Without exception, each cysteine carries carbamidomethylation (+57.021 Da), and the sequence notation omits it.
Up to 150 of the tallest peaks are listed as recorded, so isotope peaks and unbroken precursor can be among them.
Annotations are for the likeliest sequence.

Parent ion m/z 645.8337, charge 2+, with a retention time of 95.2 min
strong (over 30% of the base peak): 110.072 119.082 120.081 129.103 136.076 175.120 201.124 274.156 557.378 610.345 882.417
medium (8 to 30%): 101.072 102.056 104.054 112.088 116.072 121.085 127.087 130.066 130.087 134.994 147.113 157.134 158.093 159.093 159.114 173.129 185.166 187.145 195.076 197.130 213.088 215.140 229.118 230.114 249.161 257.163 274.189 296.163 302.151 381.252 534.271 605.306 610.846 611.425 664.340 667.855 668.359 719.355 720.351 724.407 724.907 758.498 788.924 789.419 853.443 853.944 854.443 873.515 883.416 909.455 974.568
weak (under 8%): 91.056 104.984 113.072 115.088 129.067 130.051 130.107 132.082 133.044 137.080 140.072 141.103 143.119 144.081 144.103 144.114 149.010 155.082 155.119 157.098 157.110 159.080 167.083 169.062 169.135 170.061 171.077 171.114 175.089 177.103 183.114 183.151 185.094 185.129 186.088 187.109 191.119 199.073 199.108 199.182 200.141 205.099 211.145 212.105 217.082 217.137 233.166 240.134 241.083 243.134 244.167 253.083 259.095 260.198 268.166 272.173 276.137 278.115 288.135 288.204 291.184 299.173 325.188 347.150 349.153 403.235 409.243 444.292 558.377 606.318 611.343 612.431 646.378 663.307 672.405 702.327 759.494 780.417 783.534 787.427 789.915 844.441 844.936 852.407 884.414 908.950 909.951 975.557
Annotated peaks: 101.072 -> imm Q | 102.056 -> imm E | 104.054 -> imm M | 112.088 -> imm R-NH3 | 136.076 -> imm Y | 137.080 -> imm Y+i | 157.110 -> y1-H2O | 158.093 -> y1-NH3 | 175.120 -> y1 | 197.130 -> a2 | 257.163 -> y2-NH3 | 268.166 -> a3 | 274.189 -> y2 | 296.163 -> b3 | 349.153 -> internal YNA | 381.252 -> a4 | 403.235 -> y3 | 409.243 -> b4 | 534.271 -> y4 | 605.306 -> y5 | 702.327 -> y6-NH3 | 719.355 -> y6 | 882.417 -> y7 | 883.416 -> y7+i | 884.414 -> y7+2i
Peptide call: [-17.0265]-QIALYNAMEVR (99%)
Precursor error: +7.0 ppm
Share of listed intensity explained: 24%
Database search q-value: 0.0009
Protein: Glutamate--tRNA ligase (gltX, Q1PYI5)
Protein positions: 195-205
Species: Kuenenia stuttgartiensis
Measured neutral mass: 1289.653 Da
Residues whose order the peaks leave open: Q1-A3

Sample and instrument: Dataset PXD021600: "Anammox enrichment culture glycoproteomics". Species in the dataset: Candidatus Kuenenia stuttgartensis and Candidatus Brocadia sapporoensis. Sample details: material: enrichment culture biomass. The proteins were cleaved with trypsin. Data were collected with HCD fragmentation on Q Exactive.